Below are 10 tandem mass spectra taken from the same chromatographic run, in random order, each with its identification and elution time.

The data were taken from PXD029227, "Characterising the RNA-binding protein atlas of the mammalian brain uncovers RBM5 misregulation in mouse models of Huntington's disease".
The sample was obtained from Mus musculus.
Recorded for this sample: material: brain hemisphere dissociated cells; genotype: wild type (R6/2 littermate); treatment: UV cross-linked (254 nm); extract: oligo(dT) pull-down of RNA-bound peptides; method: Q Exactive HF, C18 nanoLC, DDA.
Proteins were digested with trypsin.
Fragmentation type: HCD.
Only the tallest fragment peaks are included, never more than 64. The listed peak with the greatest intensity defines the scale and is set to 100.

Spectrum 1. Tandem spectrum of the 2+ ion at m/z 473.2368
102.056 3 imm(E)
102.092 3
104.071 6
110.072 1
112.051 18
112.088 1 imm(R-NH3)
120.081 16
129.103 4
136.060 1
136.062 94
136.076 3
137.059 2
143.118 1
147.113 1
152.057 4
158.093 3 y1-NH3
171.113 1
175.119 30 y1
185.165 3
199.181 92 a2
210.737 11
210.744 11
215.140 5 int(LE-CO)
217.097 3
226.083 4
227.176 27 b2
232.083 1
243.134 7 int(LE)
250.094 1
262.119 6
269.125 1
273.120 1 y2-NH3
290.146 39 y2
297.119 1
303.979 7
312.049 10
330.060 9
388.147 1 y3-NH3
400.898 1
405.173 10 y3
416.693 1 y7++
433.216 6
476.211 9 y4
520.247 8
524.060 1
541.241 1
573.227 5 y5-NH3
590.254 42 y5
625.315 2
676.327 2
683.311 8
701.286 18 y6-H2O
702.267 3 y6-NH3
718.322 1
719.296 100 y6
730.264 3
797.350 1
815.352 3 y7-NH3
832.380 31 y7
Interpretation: LLENADDR
Match confidence: 99%
Probable second peptide in the scan: FNYSGSGGR, 2+, precursor 472.72. Ions: b2 262.119, y5 433.216, y6 520.247, y7 683.311, y8 797.350
RT (min): 19.8

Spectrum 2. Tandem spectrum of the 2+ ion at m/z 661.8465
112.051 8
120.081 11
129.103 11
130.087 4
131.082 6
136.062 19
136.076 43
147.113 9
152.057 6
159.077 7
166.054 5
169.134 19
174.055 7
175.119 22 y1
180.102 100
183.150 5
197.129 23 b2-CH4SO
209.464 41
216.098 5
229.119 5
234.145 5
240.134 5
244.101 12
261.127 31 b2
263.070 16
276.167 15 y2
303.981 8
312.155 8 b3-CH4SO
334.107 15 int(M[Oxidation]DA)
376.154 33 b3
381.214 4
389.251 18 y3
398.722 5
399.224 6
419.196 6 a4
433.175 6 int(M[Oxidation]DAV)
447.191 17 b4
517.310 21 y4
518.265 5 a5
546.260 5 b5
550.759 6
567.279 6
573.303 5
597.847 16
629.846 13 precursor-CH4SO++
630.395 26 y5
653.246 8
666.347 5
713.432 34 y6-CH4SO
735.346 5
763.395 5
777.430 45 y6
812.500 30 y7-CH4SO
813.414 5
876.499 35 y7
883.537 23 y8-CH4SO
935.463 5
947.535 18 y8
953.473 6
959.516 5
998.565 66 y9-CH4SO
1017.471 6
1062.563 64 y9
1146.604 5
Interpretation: LM[Oxidation]DAVM[Oxidation]LQLTR
Match confidence: 99%
RT (min): 49.9

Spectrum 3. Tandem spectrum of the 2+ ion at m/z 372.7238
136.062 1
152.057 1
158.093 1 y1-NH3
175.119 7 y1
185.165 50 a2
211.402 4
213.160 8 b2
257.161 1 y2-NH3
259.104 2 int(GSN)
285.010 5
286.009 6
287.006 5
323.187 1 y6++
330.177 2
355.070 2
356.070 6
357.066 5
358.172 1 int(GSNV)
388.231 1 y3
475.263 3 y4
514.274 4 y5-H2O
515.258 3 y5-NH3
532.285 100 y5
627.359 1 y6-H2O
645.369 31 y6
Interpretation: VLGSNVR
Match confidence: 99%
RT (min): 17.2

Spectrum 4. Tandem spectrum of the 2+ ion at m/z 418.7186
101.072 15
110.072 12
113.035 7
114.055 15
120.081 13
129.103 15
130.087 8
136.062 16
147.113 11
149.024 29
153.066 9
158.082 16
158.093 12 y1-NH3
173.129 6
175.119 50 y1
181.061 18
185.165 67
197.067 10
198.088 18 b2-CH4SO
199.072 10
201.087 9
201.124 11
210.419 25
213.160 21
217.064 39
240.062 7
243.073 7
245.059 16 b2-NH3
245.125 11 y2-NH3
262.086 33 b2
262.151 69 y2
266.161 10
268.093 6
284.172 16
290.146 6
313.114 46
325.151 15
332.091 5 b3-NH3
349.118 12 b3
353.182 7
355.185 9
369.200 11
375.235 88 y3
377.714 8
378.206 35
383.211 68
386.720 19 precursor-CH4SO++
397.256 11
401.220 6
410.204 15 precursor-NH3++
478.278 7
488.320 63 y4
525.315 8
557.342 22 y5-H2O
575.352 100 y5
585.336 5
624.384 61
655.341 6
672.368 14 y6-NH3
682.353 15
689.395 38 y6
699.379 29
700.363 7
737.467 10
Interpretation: M[Oxidation]NSLLSR
Match confidence: 99%
RT (min): 24.4

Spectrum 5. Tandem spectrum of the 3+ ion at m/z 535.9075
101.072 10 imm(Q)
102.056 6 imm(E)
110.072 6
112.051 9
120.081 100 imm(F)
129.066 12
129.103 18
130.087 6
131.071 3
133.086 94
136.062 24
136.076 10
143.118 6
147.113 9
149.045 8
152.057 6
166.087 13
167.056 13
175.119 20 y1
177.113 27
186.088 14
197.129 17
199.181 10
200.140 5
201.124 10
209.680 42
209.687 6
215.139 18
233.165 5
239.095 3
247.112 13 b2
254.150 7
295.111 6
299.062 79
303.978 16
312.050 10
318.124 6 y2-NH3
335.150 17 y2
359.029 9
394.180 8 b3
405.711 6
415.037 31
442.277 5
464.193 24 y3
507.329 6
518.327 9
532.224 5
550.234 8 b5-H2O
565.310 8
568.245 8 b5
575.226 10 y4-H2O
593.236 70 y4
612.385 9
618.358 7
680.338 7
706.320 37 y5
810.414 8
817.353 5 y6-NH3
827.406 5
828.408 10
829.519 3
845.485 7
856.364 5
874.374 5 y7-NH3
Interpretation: VM[Oxidation]FSSFGQIEEC[Carbamidomethyl]R
Match confidence: 99%
RT (min): 56.5

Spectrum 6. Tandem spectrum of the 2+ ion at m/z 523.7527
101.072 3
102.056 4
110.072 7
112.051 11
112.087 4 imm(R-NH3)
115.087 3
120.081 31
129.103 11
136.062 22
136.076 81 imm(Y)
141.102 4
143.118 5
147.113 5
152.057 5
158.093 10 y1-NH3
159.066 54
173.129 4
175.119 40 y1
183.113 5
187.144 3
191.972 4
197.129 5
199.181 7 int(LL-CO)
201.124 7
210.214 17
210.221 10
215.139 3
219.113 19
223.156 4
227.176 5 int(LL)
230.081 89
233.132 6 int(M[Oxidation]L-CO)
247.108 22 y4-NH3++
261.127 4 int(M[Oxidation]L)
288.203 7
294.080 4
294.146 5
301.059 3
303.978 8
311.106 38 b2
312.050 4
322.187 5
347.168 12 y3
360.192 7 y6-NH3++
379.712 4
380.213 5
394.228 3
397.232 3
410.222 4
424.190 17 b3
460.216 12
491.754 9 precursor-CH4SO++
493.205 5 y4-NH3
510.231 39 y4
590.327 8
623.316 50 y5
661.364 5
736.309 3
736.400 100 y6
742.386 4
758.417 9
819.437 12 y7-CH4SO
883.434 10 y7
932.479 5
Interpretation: YM[Oxidation]LLYGDR
Match confidence: 99%
RT (min): 43.0

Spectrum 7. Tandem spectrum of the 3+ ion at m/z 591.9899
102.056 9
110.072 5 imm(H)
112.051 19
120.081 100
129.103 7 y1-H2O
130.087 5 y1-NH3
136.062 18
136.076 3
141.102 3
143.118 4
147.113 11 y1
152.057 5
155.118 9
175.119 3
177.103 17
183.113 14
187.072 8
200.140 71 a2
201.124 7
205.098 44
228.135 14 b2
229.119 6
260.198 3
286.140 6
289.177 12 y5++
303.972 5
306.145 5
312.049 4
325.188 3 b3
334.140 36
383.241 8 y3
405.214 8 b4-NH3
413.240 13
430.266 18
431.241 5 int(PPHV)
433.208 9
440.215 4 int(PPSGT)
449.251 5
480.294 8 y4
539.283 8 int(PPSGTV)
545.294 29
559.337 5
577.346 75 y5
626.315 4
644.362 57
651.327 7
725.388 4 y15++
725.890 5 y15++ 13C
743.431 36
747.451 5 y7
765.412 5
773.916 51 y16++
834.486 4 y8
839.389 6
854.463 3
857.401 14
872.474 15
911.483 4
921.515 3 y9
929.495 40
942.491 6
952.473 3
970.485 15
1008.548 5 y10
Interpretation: NLPPSGTVSSSGIPPHVK
Match confidence: 99%
RT (min): 42.1

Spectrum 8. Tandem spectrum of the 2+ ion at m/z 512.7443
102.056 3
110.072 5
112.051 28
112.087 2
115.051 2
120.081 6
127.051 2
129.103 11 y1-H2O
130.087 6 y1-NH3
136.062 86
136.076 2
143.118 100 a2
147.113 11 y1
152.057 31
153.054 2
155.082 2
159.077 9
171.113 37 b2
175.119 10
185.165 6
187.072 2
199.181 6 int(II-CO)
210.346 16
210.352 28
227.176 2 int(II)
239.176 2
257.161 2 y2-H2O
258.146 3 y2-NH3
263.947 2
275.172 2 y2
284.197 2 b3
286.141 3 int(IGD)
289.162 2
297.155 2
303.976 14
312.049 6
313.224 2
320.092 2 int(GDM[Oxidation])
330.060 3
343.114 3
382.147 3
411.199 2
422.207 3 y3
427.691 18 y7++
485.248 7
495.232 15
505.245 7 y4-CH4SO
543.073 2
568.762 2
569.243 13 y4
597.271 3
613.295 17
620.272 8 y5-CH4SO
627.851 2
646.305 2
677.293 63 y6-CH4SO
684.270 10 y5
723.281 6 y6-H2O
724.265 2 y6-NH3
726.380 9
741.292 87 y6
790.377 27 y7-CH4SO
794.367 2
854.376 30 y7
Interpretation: GIIGDM[Oxidation]M[Oxidation]QK
Match confidence: 99%
RT (min): 21.0

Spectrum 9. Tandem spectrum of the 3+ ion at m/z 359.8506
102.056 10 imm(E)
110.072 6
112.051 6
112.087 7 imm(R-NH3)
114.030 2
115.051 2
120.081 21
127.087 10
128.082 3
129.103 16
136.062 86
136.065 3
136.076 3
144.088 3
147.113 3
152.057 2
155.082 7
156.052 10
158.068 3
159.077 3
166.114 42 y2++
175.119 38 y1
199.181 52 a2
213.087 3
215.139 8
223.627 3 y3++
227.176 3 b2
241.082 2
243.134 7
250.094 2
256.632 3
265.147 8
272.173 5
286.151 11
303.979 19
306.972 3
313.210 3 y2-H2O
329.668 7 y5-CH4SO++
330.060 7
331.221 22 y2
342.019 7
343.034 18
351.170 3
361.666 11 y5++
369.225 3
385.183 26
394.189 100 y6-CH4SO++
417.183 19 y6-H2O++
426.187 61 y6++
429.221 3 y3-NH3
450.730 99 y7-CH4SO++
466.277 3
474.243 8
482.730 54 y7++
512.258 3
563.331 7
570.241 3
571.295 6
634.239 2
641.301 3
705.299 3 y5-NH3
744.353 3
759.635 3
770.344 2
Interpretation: IIEEM[Oxidation]DRR
Match confidence: 99%
RT (min): 12.8

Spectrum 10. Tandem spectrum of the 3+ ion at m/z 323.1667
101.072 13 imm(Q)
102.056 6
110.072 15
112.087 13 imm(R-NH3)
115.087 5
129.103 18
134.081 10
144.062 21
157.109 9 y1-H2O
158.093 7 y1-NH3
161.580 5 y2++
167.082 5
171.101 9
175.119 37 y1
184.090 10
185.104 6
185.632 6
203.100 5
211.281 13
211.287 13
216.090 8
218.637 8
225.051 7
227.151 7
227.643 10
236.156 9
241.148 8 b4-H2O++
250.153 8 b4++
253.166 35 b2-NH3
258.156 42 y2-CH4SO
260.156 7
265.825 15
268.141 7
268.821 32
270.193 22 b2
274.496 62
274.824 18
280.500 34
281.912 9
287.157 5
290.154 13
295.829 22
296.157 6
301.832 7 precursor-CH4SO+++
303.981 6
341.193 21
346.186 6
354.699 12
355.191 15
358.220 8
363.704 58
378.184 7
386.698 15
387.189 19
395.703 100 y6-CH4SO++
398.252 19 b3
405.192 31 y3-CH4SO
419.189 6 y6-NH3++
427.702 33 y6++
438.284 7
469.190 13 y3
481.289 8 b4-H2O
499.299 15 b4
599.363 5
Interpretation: IRQTM[Oxidation]M[Oxidation]R
Match confidence: 99%
RT (min): 5.7